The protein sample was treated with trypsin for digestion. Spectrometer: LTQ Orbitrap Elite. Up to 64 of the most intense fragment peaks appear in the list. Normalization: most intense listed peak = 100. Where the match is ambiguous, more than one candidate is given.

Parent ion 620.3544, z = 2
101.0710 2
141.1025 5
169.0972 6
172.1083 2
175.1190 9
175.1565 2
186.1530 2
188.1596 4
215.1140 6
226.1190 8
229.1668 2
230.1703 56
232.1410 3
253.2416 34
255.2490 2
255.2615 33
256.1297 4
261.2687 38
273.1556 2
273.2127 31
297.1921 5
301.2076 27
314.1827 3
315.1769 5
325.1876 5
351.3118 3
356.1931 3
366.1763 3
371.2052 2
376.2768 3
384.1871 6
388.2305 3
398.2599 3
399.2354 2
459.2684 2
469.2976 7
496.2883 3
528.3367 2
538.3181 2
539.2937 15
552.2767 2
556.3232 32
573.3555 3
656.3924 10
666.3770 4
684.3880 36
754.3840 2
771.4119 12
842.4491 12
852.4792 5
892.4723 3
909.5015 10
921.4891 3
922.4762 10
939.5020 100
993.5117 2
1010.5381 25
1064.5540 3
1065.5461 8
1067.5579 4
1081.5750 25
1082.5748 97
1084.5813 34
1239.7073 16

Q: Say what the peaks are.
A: {"imm. Q": 101.07, "int PA-CO": 141.10, "int PA": 169.10, "y1": 175.12, "y2-NH3": 215.11, "int QP": 226.12, "tag ion": 230.17, "y2": 232.14, "int PAS": 256.13, "a1": 273.21, "b1": 301.21, "y3-NH3": 314.18, "int PAGV": 325.19, "y4-NH3": 371.21, "int PASQ": 384.19, "y4": 388.23, "b2": 398.26, "y5": 459.27, "b3": 469.30, "b4-H2O": 538.32, "y6-NH3": 539.29, "int PASQPA": 552.28, "a5": 656.39, "b5-H2O": 666.38, "b5": 684.39, "y8-NH3": 754.38, "y8": 771.41, "y9": 842.45, "b7": 852.48, "b8-NH3": 892.47, "b8": 909.50, "y10-H2O": 921.49, "y10-NH3": 922.48, "y10": 939.50, "prec": 1239.71}

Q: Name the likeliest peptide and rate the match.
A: (+229.16)-APASQPAGVGR
Probability correct: 90%
Could also be: (+229.16)-APAQSPAGVGR (10%)
These differ by one swap of neighbours.

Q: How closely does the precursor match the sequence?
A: Computed m/z 620.3540, giving +0.7 ppm error.

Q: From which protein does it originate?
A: C2HC/C3H-type domain-containing protein (MGAL_10B009777, A0A8B6FIL2), residues 186 to 196; number of other genes with the same peptide: 1.

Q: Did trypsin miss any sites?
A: Missed cleavages: none.